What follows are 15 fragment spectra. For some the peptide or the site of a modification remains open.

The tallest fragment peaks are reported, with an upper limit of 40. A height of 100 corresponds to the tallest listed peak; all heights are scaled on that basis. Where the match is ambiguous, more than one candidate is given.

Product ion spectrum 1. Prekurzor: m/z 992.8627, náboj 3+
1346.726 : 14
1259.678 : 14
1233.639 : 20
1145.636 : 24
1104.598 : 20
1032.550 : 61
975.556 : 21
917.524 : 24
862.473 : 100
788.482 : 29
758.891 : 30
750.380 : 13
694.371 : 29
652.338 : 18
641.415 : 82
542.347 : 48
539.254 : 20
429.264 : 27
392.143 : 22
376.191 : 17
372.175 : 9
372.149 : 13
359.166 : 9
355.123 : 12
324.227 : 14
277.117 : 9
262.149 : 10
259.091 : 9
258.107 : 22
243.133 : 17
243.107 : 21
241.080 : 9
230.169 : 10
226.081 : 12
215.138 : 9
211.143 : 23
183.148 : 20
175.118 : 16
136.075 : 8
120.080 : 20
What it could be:
#1 (tmt)-AQIVFEDLNQELLEELPILYNSR at M+1 (99%)
Backbone bonds with an ion: 18 of 22
Peak assignments: immonium F (120.080), immonium Y (136.075), y1 (175.118), int. LP-CO (183.148), int. LP (211.143), int. EL-CO (215.138), whole tag (230.169), int. EE-H2O (241.080), int. NQ (243.107), int. EL (243.133), int. QE (258.107), int. EE (259.091), y2 (262.149), int. FE (277.117), int. LPI (324.227), y3-NH3 (359.166), int. NQE (372.149), int. LEE (372.175), y3 (376.191), int. FED (392.143), b2 (429.264), y4 (539.254), b3 (542.347), b4 (641.415), y5 (652.338), b5 (788.482), y7 (862.473), b6 (917.524), y8 (975.556), b7 (1032.550), y9 (1104.598), b8 (1145.636), y10 (1233.639), b9 (1259.678), y11 (1346.726)

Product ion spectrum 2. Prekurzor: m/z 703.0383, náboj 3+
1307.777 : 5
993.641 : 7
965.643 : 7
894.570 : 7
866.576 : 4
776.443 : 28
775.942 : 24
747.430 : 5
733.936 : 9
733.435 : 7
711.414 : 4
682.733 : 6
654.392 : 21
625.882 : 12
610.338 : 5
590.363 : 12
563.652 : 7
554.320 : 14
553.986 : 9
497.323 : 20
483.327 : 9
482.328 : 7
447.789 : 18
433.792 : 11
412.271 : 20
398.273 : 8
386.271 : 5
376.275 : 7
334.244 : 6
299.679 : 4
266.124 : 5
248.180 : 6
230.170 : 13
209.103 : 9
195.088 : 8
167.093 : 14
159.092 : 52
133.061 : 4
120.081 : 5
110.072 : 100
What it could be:
#1 (tmt)-RIPVQAVWAGWGHASEN (99%)
Backbone bonds with an ion: 10 of 16
Peak assignments: immonium H (110.072), y1 (133.061), immonium W (159.092), int. GH-CO (167.093), int. GH (195.088), int. HA (209.103), whole tag (230.170), int. GHA (266.124), b1 (386.271), b5++ (412.271), b6++ (447.789), b2-NH3 (482.328), b7++ (497.323), b8++ (590.363), b9++ (625.882), b10++ (654.392), b11++ (747.430), b12++ (775.942), b12++ isotope (776.443), a6 (866.576), b6 (894.570), a7 (965.643), b7 (993.641), b10 (1307.777)

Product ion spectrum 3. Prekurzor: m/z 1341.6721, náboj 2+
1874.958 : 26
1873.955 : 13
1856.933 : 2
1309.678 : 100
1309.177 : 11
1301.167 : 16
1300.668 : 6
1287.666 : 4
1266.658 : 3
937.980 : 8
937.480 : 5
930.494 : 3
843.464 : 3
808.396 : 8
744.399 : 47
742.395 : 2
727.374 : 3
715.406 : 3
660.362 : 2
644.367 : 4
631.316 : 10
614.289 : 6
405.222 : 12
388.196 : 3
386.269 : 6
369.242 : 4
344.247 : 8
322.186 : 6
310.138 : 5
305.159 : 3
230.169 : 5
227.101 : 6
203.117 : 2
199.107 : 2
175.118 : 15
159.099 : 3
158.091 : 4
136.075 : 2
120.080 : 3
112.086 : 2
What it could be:
#1 (tmt)-RFQAQSLGTTYIYDIPEM(ox)FR at M+1 (90%)
Backbone bonds with an ion: 5 of 19
Peak assignments: immonium R-NH3 (112.086), immonium F (120.080), immonium Y (136.075), y1-NH3 (158.091), y1 (175.118), whole tag (230.169), y2-NH3 (305.159), y2 (322.186), b1 (386.269), y3-CH4SO (405.222), y5-CH4SO (631.316), b3-NH3 (644.367), b10++ (660.362), b4-NH3 (715.406), y6-CH4SO (744.399), y6 (808.396), b5-NH3 (843.464), b6-NH3 (930.494), b14++ (937.480), b14++ isotope (937.980), precursor-CH4SO++ (1309.177), precursor-CH4SO++ isotope (1309.678), b14-NH3 (1856.933), b14 (1873.955), b14 isotope (1874.958)

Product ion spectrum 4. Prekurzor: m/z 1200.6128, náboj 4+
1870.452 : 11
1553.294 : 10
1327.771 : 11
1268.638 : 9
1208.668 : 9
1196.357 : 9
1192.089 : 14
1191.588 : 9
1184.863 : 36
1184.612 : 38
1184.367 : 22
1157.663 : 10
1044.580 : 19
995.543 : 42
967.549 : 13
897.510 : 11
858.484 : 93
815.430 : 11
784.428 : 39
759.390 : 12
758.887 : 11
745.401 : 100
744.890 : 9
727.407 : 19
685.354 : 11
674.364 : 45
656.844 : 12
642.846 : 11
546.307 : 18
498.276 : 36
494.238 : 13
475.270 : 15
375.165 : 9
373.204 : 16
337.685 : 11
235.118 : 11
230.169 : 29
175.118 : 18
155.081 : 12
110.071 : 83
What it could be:
#1 (tmt)-SSAAQAIHPGYGFLSENM(ox)EFAELC(cam)K(tmt)QEGIIFIGPPSSAIR at M+2 (80%)
#2 (tmt)-SSAAQAIHPGYGFLSEN(deam)M(ox)EFAELC(cam)K(tmt)QEGIIFIGPPSSAIR at M+1 (5%)
#3 another sequence or form (15%)
A deamidated peptide is hard to tell from a heavier isotope of the unmodified one.
Peak assignments (top candidate): immonium H (110.071), int. PG (155.081), y1 (175.118), whole tag (230.169), int. HP (235.118), int. PGYG (375.165), b3 (475.270), b8++ (498.276), b4 (546.307), b11++ (656.844), b5 (674.364), b12++ (685.354), y7 (727.407), b6 (745.401), b13++ (758.887), b13++ isotope (759.390), y8 (784.428), b14++ (815.430), b7 (858.484), y9 (897.510), a8 (967.549), b8 (995.543), y10 (1044.580), y11 (1157.663), y13 (1327.771)

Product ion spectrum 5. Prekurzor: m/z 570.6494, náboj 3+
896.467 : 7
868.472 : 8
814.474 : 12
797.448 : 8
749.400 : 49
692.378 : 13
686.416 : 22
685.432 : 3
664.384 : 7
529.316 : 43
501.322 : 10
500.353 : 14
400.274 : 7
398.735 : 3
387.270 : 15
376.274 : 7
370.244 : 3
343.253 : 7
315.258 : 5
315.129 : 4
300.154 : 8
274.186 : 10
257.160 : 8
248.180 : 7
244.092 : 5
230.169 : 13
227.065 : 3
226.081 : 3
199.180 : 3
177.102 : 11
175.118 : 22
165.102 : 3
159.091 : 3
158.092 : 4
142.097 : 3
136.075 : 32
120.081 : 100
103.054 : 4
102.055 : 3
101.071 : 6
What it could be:
#1 (tmt)-LGEYGFQN(deam)ALIVR (85%)
#2 (tmt)-LGEYGFQN(deam)AILVR (15%)
The sequence fits with Ile and with Leu.
Backbone bonds with an ion: 11 of 12
Peak assignments (top candidate): immonium Q (101.071), immonium E (102.055), immonium F (120.081), immonium Y (136.075), y1-NH3 (158.092), y1 (175.118), whole tag (230.169), int. QN(deam) (244.092), y2-NH3 (257.160), y2 (274.186), int. N(deam)AL (300.154), int. QN(deam)A (315.129), a1 (315.258), b1 (343.253), y3-NH3 (370.244), y3 (387.270), b2 (400.274), y4 (500.353), a3 (501.322), b3 (529.316), a4 (664.384), y6 (686.416), b4 (692.378), b5 (749.400), y7-NH3 (797.448), y7 (814.474), a6 (868.472), b6 (896.467)

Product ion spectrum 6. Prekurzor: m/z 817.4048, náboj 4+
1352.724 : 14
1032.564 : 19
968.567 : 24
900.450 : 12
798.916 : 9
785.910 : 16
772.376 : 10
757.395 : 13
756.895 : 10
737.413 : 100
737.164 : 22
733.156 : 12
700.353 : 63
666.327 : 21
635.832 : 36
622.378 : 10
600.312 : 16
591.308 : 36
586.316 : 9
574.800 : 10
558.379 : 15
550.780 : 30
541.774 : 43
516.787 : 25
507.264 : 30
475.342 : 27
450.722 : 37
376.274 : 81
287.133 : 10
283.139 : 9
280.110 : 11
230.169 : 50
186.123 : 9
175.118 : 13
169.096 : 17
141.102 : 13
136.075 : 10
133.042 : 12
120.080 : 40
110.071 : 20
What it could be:
#1 (tmt)-AYHEQLT(fo)VAEITNAC(cam)FEPANQM(ox)VK(tmt) (35%)
#2 another sequence or form (65%)
Peak assignments: immonium H (110.071), immonium F (120.080), immonium C(cam) (133.042), immonium Y (136.075), int. PA-CO (141.102), int. PA (169.096), whole tag (230.169), int. PAN (283.139), int. TNA (287.133), y1 (376.274), y2 (475.342), y7++ (516.787), b7-H2O++ (541.774), b7++ (550.780), y3-CH4SO (558.379), b8-H2O++ (591.308), b8++ (600.312), y3 (622.378), b9++ (635.832), b10++ (700.353), b11++ (756.895), b11++ isotope (757.395), y7-CH4SO (968.567), y7 (1032.564)

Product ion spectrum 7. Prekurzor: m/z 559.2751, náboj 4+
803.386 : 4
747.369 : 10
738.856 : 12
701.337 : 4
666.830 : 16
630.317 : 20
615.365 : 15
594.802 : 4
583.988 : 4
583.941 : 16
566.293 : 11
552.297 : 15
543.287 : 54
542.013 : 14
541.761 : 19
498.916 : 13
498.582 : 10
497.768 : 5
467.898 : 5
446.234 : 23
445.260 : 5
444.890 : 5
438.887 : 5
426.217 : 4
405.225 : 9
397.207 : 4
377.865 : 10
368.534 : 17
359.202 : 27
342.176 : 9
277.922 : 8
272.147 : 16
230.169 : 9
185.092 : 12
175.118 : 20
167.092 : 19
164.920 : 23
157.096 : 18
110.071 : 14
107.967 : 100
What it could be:
#1 (tmt)-QSLGH(cam)GQHGSGSGQSPSPSR (60%)
#2 (tmt)-QSLGHGQH(cam)GSGSGQSPSPSR (10%)
#3 another sequence or form (30%)
Too few site-determining ions to place the modification firmly.
Peak assignments (top candidate): immonium H (110.071), int. SP-CO (157.096), y1 (175.118), int. SP (185.092), whole tag (230.169), y5++ (272.147), y3-NH3 (342.176), y3 (359.202), b8+++ (377.865), b5++ (405.225), b11+++ (444.890), b2 (445.260), y4 (446.234), b7++ (497.768), y5 (543.287), b8++ (566.293), b9++ (594.802), b4 (615.365), y6 (630.317), b11++ (666.830), b12-H2O++ (701.337), b13++ (738.856)

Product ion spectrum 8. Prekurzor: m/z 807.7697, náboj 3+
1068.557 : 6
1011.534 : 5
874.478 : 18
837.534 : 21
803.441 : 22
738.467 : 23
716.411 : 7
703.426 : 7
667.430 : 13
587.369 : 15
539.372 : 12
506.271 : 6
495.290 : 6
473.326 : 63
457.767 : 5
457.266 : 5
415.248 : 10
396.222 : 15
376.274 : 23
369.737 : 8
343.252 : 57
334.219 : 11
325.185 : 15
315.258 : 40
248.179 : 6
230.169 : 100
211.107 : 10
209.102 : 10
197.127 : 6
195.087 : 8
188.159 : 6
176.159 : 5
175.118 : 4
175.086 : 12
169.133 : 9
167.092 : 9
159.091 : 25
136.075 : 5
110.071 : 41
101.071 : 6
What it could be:
#1 (tmt)-IPVQAVW(ox)AGWGHASENPK(tmt) (35%)
#2 (tmt)-IPVQAVWAGW(ox)GHASENPK(tmt) (35%)
#3 another sequence or form (30%)
Too few site-determining ions to place the modification firmly.
Peak assignments (top candidate): immonium Q (101.071), immonium H (110.071), immonium W (159.091), int. GH-CO (167.092), int. PV-CO (169.133), int. GH (195.087), int. PV (197.127), int. HA (209.102), whole tag (230.169), a1 (315.258), int. PVQ (325.185), b1 (343.252), y1 (376.274), int. PVQA (396.222), y2 (473.326), int. PVQAV (495.290), y7++ (506.271), b3 (539.372), y3 (587.369), b4 (667.430), y4 (716.411), b5 (738.467), y5 (803.441), b6 (837.534), y6 (874.478), y7 (1011.534), y8 (1068.557)

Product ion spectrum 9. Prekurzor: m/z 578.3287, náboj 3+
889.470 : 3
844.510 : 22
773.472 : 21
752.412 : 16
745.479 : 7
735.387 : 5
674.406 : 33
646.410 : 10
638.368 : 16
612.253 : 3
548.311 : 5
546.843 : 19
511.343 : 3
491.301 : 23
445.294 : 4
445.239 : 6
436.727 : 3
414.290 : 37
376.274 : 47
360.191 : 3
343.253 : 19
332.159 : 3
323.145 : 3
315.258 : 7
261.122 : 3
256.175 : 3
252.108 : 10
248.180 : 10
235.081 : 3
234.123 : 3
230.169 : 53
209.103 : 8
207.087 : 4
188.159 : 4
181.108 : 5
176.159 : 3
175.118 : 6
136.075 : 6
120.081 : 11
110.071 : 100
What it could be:
#1 (tmt)-IAPYVAHNFN(deam)K(tmt) (99%)
Backbone bonds with an ion: 10 of 10
Peak assignments: immonium H (110.071), immonium F (120.081), immonium Y (136.075), int. AH-CO (181.108), int. AH (209.103), whole tag (230.169), int. HN (252.108), int. PY (261.122), a1 (315.258), int. AHN (323.145), int. APY (332.159), b1 (343.253), int. PYV (360.191), y1 (376.274), b2 (414.290), y5-NH3++ (436.727), y5++ (445.239), y2 (491.301), b3 (511.343), b8++ (548.311), y3 (638.368), a4 (646.410), b4 (674.406), y4-NH3 (735.387), a5 (745.479), y4 (752.412), b5 (773.472), b6 (844.510), y5 (889.470)

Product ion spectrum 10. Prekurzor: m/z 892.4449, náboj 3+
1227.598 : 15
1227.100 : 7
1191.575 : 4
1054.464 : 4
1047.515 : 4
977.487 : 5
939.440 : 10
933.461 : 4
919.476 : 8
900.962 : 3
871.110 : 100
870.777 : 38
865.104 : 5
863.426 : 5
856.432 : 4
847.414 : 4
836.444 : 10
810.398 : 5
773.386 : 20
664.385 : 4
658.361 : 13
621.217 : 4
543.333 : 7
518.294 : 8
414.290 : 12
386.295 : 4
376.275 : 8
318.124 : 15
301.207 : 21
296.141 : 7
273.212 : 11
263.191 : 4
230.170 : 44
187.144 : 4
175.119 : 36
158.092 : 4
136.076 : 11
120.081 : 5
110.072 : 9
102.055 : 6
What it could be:
#1 (tmt)-AIEDDLM(ox)K(tmt)TEDEYETLER at M+1 (99%)
Backbone bonds with an ion: 10 of 17
Peak assignments: immonium E (102.055), immonium Y (136.076), y1-NH3 (158.092), y1 (175.119), whole tag (230.170), a1 (273.212), b1 (301.207), a2 (386.295), b2 (414.290), y4 (518.294), b3 (543.333), b4 (658.361), b5 (773.386), y6 (810.398), precursor-CH4SO+++ (870.777), precursor-CH4SO+++ isotope (871.110), y7 (939.440), y8 (1054.464)

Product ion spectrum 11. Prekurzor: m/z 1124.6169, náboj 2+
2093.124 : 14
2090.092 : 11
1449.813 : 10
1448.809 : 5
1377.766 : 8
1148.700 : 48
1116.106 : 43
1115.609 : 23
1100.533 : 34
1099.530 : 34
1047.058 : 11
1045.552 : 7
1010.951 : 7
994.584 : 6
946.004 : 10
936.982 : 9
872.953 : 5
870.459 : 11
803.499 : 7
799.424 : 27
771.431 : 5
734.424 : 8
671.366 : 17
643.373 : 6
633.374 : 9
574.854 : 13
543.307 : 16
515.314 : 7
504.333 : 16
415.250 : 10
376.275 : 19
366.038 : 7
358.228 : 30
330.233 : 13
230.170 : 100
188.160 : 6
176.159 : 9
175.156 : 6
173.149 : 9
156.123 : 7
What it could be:
#1 (tmt)-QGQQQAGGDGK(tmt)TEQK(tmt) at M+1 (99%)
Backbone bonds with an ion: 11 of 14
Peak assignments: whole tag (230.170), a1 (330.233), b1 (358.228), y1 (376.275), b2 (415.250), y2 (504.333), a3 (515.314), b3 (543.307), y3 (633.374), a4 (643.373), b4 (671.366), y4 (734.424), a5 (771.431), b5 (799.424), b6 (870.459), b9 (1099.530), b9 isotope (1100.533), precursor-NH3++ (1115.609), precursor-NH3++ isotope (1116.106), y6 (1148.700), y9 (1377.766), y10 (1448.809), y10 isotope (1449.813)

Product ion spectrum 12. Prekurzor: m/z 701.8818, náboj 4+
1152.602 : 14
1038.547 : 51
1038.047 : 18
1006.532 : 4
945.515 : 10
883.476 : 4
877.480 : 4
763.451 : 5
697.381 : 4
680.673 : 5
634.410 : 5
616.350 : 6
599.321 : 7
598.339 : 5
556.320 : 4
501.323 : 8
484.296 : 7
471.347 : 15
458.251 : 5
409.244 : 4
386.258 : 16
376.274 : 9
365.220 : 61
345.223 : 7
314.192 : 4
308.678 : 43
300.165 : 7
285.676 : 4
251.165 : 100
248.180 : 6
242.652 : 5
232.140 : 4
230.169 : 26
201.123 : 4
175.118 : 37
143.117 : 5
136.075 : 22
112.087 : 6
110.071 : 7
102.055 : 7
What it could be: no reliable match

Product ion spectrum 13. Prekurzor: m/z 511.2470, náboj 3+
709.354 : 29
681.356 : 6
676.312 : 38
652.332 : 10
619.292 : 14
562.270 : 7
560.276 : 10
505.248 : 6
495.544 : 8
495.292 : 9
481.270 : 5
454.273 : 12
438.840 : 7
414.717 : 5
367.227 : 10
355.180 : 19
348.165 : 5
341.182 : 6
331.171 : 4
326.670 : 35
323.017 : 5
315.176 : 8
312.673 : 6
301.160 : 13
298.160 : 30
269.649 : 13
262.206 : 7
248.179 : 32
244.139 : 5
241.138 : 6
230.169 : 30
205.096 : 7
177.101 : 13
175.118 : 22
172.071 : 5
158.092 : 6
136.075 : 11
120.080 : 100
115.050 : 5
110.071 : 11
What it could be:
#1 (tmt)-HGGGGGGFGGGGFGS(-h2o)R (90%)
Backbone bonds with an ion: 13 of 15
Peak assignments: immonium H (110.071), int. GG (115.050), immonium F (120.080), y1-NH3 (158.092), int. GGG (172.071), y1 (175.118), int. GF-CO (177.101), int. GF (205.096), whole tag (230.169), b3++ (241.138), y2 (244.139), b4++ (269.649), b5++ (298.160), y3 (301.160), b6++ (326.670), b7++ (355.180), b1 (367.227), b3 (481.270), y5 (505.248), y6 (562.270), y7 (619.292), b6 (652.332), y8 (676.312), a7 (681.356), b7 (709.354)

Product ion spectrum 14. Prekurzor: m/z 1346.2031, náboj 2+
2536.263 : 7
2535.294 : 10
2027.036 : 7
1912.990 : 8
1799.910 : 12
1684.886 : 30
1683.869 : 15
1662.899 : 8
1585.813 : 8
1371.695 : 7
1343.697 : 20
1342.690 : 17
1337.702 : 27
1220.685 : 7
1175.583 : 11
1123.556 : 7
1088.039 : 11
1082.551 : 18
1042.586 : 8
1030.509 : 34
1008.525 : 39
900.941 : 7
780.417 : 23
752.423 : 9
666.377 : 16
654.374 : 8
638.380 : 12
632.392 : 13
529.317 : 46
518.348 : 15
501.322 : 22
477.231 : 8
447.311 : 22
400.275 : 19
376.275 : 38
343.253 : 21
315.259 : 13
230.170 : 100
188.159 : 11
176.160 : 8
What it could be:
#1 (tmt)-LGEHNIDVLEGNEQFINAAK(tmt), carrying a sodium ion in place of a proton (+21.982 Da) at an undetermined site (90%)
Peak assignments: whole tag (230.170), a1 (315.259), b1 (343.253), y1 (376.275), b2 (400.275), y2 (447.311), a3 (501.322), y3 (518.348), b3 (529.317), y4 (632.392), a4 (638.380), b4 (666.377), a5 (752.423), b5 (780.417), b7 (1008.525), b16++ (1030.509), b9 (1220.685), precursor-NH3++ (1337.702), y10 (1342.690), y10 isotope (1343.697), y13 (1683.869), y13 isotope (1684.886)

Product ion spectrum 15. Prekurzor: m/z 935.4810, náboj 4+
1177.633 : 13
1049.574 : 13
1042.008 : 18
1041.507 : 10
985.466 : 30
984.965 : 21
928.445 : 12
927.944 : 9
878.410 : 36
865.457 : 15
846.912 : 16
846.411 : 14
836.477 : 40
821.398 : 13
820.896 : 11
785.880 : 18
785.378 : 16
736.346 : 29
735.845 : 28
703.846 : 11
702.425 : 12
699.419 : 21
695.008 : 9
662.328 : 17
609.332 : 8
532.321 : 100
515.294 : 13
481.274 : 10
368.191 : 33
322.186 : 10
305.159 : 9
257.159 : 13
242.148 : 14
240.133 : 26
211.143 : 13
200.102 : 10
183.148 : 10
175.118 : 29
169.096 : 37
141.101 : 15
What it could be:
#1 (tmt)-LQVEHPC(cam)TEM(ox)VADVNLPAAQLQIAM(diox)GIPLFR (90%)
Backbone bonds with an ion: 17 of 30
Peak assignments: int. PA-CO (141.101), int. PA (169.096), y1 (175.118), int. LP-CO (183.148), int. AQ (200.102), int. LP (211.143), int. PAA (240.133), int. QL (242.148), y2-NH3 (305.159), y2 (322.186), int. PAAQ (368.191), int. PAAQL (481.274), y4-NH3 (515.294), y4 (532.321), int. PAAQLQ (609.332), b9++ (662.328), b4 (699.419), y6 (702.425), b10++ (735.845), b10++ isotope (736.346), b11++ (785.378), b11++ isotope (785.880), b12++ (820.896), b12++ isotope (821.398), b5 (836.477), y7 (865.457), b13++ (878.410), b14++ (927.944), b14++ isotope (928.445), b15++ (984.965), b15++ isotope (985.466), b16++ (1041.507), b16++ isotope (1042.008), y9 (1049.574), y10 (1177.633)

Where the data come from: Taxon: Mus musculus. Conditions of this sample: material: CD4+ T cell blasts; extract: streptavidin affinity purification; mixed: p110δ-AviTag vs control pull-down, unstimulated vs TCR-stimulated. The digest was prepared with trypsin. Precursors were fragmented using HCD; instrument: Q Exactive Plus.